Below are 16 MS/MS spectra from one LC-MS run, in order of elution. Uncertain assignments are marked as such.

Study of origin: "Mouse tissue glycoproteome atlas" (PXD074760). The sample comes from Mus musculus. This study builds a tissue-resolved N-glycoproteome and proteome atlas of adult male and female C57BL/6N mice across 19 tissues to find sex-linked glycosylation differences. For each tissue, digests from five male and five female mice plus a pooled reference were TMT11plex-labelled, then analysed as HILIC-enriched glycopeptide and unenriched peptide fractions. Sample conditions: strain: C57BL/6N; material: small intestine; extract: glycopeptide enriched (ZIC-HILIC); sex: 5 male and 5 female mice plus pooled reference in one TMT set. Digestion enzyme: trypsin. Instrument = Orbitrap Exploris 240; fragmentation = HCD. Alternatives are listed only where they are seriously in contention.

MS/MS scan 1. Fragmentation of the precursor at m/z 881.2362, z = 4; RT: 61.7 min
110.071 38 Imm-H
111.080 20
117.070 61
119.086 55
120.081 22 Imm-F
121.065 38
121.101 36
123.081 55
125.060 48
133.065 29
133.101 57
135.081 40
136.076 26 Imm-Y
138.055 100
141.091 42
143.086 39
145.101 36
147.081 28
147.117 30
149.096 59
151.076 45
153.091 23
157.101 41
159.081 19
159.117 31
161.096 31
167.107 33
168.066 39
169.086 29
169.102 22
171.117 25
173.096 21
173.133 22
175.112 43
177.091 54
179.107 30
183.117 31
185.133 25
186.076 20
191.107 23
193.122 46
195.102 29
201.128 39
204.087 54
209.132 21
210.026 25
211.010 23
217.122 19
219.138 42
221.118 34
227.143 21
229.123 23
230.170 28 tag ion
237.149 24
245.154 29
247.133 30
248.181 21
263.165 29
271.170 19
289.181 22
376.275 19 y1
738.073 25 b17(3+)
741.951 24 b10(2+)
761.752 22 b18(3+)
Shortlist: {"[+229.1629]-LLEAK[+229.1629]GPVTDVAYSHDGAFLAVC[+57.0215]DASK[+229.1629]": "low, 60%"}

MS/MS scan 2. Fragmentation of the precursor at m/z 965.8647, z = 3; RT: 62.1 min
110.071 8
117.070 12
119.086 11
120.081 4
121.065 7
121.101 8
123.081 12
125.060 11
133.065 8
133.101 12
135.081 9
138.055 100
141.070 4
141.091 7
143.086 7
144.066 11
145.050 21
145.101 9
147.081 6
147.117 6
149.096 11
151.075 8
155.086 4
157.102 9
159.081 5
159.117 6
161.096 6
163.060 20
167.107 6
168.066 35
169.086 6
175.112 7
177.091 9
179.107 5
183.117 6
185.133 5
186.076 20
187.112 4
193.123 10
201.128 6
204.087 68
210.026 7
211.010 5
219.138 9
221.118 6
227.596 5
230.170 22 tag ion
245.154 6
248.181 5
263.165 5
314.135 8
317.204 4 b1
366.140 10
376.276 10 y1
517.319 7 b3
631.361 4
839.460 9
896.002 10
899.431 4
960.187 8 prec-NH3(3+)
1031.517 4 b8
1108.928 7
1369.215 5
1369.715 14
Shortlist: {"[+229.1629]-SVTEQGAELSNEERNLLSVAYK[+229.1629]": "low, 60%"}

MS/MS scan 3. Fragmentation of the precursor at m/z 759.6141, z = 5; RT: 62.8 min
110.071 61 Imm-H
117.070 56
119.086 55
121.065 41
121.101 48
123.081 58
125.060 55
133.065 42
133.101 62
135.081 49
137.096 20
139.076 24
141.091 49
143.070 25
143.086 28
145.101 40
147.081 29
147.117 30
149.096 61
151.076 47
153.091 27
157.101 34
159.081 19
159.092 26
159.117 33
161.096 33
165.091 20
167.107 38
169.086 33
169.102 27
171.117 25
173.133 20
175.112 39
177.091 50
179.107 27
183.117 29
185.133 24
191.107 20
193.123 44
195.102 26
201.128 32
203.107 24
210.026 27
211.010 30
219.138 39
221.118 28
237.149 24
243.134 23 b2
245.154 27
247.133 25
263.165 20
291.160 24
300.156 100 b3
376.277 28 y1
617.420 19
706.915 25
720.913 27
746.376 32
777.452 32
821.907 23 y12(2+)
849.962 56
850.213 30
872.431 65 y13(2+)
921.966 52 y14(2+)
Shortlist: {"[+42.0106]-SIGVPIK[+229.1629]VLHEAEGHIVTC[+57.0215]ETNTGEVYRGK[+229.1629]": "low, 60%"}

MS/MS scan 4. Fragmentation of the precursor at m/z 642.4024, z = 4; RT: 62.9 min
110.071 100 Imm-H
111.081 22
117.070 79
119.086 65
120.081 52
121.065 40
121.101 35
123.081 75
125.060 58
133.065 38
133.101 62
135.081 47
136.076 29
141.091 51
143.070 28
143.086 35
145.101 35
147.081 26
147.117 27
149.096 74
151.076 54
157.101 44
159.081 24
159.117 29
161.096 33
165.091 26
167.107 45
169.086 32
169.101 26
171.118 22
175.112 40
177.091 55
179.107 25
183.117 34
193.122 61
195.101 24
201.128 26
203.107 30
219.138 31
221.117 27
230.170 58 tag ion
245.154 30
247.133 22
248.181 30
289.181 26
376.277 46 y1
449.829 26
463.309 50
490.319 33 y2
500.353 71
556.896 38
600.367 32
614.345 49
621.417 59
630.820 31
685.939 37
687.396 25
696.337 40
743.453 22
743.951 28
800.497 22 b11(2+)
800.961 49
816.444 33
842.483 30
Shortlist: {"[+229.1629]-TLVLLMGK[+229.1629]EGVHGGLINK[+229.1629]": "low, 60%"}

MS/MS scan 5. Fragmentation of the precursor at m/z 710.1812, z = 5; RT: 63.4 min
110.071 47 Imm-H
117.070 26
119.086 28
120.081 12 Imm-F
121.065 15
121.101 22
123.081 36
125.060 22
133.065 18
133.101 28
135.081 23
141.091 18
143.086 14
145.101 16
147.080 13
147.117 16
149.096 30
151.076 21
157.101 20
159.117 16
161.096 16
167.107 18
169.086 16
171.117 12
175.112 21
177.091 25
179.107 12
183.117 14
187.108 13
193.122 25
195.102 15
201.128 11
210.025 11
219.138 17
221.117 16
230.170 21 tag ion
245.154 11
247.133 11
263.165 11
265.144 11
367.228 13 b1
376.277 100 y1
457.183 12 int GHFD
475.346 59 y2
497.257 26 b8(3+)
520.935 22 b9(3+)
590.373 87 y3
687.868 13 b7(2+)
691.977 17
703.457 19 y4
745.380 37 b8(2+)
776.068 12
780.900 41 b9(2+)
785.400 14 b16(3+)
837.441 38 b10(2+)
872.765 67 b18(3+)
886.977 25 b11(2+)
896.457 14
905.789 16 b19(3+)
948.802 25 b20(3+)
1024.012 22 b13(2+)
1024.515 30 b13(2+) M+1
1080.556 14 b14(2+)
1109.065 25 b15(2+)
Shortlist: {"[+229.1629]-HFEQMK[+229.1629]DDAIVC[+57.0215]NIGHFDVEIDVK[+229.1629]": "very high, 99%"}
Calculated mass: 3545.8255 Da; Order not fixed by the main ion series: F2-D7, C12-N13, F17-D18

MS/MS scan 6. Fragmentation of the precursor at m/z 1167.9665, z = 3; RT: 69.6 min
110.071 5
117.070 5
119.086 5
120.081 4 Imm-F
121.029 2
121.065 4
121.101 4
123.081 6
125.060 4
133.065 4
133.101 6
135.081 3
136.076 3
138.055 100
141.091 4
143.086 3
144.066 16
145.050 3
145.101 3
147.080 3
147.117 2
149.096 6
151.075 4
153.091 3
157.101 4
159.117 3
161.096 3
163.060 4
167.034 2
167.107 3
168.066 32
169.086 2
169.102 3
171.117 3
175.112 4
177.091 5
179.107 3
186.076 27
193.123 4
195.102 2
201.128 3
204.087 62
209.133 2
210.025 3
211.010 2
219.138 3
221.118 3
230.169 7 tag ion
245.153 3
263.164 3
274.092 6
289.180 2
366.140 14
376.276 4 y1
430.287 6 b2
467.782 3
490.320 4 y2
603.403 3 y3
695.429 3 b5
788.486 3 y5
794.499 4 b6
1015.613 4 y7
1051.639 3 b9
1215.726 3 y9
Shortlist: {"[+229.1629]-TVPPAVTGVTFLSGGQSEEEASINLNAINK[+229.1629]": "high, 90%"}
Calculated mass: 3500.8768 Da; Order not fixed by the main ion series: T1-V2, P3-A5, T7-V9, T10-A21, S22-I23, N24-L25, N26-A27

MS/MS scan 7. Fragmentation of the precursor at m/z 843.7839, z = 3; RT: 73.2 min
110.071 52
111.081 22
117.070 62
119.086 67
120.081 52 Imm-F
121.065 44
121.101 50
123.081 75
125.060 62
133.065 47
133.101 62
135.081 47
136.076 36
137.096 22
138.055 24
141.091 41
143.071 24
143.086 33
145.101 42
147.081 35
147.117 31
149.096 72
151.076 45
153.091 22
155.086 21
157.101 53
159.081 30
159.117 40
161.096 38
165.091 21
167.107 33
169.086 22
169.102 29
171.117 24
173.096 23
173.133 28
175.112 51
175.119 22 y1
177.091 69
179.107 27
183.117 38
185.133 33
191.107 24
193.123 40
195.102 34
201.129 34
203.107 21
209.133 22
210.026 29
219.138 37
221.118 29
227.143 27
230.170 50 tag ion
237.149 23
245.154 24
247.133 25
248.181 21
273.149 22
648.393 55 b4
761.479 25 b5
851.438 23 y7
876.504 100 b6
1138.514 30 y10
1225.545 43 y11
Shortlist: {"[+229.1629]-AVTFIDLTTLSGDDTFSNVQR": "high, 90%"}
Calculated mass: 2528.2961 Da; Order not fixed by the main ion series: A1-F4, L7-L10, G12-D14, T15-Q20

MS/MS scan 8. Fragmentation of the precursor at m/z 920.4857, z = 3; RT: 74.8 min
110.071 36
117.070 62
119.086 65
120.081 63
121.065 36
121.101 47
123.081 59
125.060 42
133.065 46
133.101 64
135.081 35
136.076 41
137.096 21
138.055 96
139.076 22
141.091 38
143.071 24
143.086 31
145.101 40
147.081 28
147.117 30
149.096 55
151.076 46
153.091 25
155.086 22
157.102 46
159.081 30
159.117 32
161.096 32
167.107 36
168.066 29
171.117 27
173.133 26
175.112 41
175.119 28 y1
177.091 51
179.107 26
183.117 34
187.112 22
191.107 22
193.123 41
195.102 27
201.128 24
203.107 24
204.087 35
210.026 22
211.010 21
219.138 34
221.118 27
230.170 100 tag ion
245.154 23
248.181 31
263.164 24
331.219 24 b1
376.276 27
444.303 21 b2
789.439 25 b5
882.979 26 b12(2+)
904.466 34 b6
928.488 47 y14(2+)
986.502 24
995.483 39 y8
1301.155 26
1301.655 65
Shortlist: {"[+229.1629]-TIMVDDSK[+229.1629]TVTDMLMTIC[+57.0215]AR": "high, 90%"}
Calculated mass: 2758.4143 Da; Order not fixed by the main ion series: M3-D5, S7-D12, M13-A19

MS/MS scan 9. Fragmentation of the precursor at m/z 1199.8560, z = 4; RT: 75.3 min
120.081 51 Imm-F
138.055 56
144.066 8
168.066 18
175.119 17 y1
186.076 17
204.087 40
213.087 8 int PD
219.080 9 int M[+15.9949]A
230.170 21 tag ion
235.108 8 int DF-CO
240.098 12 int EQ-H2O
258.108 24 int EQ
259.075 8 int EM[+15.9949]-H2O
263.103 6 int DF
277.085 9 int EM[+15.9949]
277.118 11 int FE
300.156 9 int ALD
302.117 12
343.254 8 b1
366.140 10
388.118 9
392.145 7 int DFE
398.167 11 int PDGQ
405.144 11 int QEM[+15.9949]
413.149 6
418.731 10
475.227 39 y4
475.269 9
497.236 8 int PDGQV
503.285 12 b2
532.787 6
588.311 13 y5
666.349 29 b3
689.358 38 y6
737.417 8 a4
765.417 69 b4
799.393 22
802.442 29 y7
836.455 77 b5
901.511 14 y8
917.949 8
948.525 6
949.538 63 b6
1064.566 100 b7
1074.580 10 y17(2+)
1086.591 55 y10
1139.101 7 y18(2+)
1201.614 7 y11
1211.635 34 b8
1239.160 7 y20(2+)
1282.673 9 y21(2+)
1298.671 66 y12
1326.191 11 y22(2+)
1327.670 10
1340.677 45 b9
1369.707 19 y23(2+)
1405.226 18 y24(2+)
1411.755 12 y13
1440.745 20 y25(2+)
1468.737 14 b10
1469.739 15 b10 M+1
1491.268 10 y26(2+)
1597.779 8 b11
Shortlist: {"[+229.1629]-LC[+57.0215]YVALDFEQEM[+15.9949]ATAASSSSLEK[+229.1629]SYELPDGQVITIGNER": "very high, 99%"}
Calculated mass: 4795.3614 Da; Order not fixed by the main ion series: M12-A13, S20-L21, K23-E26, G30-Q31, G36-E38

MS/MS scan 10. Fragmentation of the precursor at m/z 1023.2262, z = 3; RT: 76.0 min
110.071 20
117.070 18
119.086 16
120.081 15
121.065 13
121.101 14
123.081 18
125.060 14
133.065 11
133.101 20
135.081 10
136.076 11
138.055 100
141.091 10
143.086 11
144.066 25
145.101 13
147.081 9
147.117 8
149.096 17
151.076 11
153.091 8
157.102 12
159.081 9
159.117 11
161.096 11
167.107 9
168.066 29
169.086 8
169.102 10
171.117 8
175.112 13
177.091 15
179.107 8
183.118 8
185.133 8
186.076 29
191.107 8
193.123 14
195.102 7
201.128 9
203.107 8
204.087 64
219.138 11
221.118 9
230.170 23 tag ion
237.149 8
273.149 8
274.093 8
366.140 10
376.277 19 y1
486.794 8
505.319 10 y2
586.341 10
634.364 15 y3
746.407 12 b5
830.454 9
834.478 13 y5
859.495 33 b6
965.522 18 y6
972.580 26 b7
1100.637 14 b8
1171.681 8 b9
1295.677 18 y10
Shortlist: {"[+229.1629]-IVC[+57.0215]SGLLQASSSNLISGSVMSIEEK[+229.1629]": "high, 90%"}
Calculated mass: 3066.6347 Da; Order not fixed by the main ion series: I1-G5, S10-I15, S16-V19, S21-I22

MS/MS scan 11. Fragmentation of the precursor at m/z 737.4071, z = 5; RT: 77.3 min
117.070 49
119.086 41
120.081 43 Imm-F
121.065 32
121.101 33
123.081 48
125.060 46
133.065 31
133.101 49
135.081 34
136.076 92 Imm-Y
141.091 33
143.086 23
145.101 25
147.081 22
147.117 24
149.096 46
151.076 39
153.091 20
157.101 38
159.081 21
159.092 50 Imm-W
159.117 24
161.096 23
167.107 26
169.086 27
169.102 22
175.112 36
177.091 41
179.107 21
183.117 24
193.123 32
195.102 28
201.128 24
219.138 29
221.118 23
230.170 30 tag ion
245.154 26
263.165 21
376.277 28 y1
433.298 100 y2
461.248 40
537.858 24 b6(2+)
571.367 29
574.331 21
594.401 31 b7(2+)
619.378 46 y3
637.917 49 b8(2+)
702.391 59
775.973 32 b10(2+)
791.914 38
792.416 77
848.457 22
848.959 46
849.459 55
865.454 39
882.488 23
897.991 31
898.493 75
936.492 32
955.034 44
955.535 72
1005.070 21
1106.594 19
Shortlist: {"[+229.1629]-K[+229.1629]LFIGGLSFETTEESLRNYYEQWGK[+229.1629]": "high, 90%"}
Calculated mass: 3681.9651 Da; Order not fixed by the main ion series: K1-G6, F9-E10, T11-Q22

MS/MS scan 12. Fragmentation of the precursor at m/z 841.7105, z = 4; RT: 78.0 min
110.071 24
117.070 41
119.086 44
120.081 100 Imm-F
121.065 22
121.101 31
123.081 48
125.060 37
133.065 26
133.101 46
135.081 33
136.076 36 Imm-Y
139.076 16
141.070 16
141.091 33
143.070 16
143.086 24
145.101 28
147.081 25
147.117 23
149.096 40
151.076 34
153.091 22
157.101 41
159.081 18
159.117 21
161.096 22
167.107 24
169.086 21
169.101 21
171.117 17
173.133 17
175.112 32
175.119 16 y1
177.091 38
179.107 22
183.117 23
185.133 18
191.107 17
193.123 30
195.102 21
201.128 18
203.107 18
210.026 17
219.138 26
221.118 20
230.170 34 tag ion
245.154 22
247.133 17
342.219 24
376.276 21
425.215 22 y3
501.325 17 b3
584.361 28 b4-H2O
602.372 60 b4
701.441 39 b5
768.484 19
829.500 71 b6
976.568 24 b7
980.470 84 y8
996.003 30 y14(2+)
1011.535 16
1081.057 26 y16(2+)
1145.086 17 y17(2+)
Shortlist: {"[+229.1629]-SALTVQFVQGIFVEK[+229.1629]YDPTIEDSYR": "high, 90%"}
Calculated mass: 3362.7804 Da; Order not fixed by the main ion series: S1-L3, G10-I11, F12-D17, P18-D22, S23-Y24

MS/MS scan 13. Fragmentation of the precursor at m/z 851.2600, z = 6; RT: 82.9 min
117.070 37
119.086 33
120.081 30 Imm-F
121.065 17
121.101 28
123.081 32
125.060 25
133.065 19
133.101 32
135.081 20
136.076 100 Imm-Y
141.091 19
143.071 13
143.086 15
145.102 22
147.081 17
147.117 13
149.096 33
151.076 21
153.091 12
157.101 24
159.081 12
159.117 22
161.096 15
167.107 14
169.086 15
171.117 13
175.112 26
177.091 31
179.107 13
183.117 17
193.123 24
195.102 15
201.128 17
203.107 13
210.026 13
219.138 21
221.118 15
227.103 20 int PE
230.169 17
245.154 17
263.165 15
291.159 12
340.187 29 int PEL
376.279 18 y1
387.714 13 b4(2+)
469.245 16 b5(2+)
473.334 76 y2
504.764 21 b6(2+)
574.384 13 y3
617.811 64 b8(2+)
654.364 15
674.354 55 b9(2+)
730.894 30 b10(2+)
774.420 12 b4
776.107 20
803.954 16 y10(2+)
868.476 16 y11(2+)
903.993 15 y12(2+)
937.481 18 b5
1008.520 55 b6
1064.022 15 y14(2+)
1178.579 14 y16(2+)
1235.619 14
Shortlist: {"[+229.1629]-HPYFYAPELLYYAEQYNEILTQC[+57.0215]C[+57.0215]AEADK[+229.1629]ESC[+57.0215]LTPK[+229.1629]": "high, 90%"}
Calculated mass: 5101.4796 Da; Order not fixed by the main ion series: H1-F4, P7-E8, Y11-L20, T21-Q22, A27-L33

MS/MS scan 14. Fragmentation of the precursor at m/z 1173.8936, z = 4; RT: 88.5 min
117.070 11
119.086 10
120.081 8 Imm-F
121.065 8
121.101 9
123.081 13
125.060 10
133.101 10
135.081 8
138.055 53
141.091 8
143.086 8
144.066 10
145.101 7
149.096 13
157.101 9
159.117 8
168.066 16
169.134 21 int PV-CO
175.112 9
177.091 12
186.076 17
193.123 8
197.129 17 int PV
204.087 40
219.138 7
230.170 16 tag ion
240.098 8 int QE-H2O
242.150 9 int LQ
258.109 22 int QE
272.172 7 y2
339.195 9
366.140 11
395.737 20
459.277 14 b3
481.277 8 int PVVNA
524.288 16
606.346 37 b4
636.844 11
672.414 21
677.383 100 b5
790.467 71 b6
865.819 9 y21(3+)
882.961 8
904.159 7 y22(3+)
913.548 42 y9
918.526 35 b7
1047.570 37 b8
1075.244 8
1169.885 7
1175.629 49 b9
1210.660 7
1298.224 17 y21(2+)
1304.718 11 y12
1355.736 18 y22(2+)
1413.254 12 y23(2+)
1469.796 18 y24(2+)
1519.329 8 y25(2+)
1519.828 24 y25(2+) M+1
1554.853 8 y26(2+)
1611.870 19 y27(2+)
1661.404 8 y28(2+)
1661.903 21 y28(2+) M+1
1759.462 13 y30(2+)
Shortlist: {"[+229.1629]-ASAFALQEQPVVNAVIDDATK[+229.1629]EVVYRDYIDISVAVATPR": "high, 90%"}
Calculated mass: 4691.5216 Da; Order not fixed by the main ion series: A1-A3, P10-V11, A19-D27, Y28-D30, I31-T37, P38-R39

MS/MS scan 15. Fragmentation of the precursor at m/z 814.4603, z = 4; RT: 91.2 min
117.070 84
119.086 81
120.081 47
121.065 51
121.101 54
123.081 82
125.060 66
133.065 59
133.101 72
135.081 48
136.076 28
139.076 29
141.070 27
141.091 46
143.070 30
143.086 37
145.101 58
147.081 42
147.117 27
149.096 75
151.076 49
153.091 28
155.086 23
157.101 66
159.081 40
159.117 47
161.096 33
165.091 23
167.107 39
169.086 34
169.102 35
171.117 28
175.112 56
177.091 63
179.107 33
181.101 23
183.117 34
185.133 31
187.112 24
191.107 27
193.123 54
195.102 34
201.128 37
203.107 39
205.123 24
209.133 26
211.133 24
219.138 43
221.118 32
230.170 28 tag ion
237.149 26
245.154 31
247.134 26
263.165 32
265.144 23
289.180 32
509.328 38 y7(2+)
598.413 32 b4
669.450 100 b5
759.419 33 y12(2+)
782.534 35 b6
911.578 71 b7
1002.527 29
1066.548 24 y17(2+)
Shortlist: {"[+229.1629]-IAIAALEVLEEENLAENADK[+229.1629]MGAILR": "high, 90%"}
Calculated mass: 3253.7998 Da; Order not fixed by the main ion series: I1-A4, V8-L9, E10-L14, A15-D19, K20-R26

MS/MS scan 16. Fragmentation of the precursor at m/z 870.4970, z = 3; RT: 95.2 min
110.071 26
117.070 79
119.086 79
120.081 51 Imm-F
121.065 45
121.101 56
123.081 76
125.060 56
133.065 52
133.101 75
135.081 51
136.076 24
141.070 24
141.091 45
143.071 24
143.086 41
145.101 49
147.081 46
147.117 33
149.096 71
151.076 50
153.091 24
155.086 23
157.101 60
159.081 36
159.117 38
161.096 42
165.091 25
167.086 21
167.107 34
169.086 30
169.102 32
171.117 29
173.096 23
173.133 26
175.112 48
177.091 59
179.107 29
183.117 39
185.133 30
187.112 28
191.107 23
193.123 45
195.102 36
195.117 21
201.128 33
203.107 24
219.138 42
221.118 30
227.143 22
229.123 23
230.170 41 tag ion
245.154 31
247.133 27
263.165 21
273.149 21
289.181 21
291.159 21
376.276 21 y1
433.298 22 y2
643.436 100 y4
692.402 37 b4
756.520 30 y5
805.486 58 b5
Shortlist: {"[+229.1629]-FMALIC[+57.0215]EASGGGAFLVLPLGK[+229.1629]": "high, 90%"}
Calculated mass: 2608.4527 Da; Order not fixed by the main ion series: F1-L4, C6-V16, P18-L19